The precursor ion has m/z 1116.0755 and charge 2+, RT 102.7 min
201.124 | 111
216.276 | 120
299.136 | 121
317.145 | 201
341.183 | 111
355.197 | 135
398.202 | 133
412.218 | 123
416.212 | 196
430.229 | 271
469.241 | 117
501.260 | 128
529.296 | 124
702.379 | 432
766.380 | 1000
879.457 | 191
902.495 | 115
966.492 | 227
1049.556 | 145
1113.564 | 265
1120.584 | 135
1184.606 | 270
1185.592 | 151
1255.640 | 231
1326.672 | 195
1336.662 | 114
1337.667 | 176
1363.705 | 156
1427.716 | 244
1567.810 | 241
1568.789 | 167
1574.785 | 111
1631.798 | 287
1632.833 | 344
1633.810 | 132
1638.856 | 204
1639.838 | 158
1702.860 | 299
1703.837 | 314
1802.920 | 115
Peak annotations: 766.380 y6, 879.457 y7, 966.492 y8, 1113.564 y9, 1184.606 y10, 1255.640 y11, 1326.672 y12, 1427.716 y13, 1574.785 y14, 1631.798 y15, 1702.860 y16, 201.124 b2, 430.229 b5, 529.296 b6, 702.379 y6-CH4SO, 902.495 y8-CH4SO, 1567.810 y15-CH4SO, 1638.856 y16-CH4SO, 341.183 b4-H2O, 412.218 b5-H2O, 317.145 internal SSAA
ID: LSSAAVAGFTAAAFSLPFDM(+15.99)LK
P(correct): 0.99
PTMs: oxidation on M20
Molecular formula: C103H159N23O30S
Precursor mass error: +0.9 ppm
Bond coverage: 13 of 21
Organism: Ectocarpus siliculosus
Stretches of unproven order: L1-S2, S3-A5, P17-K22

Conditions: Material from Ectocarpus siliculosus was analysed. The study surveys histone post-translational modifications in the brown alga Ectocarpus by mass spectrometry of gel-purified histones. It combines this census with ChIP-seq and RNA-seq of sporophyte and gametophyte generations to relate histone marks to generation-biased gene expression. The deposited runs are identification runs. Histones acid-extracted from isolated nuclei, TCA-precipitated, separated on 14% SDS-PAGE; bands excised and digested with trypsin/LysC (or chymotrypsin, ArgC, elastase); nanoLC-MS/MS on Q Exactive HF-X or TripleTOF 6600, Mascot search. Sample details: strain: Ec32; material: histones from isolated nuclei; extract: acid-extracted histones, SDS-PAGE gel band, protease digest. The peptides come from proteins digested with trypsin. Setup: Q Exactive HF-X, HCD.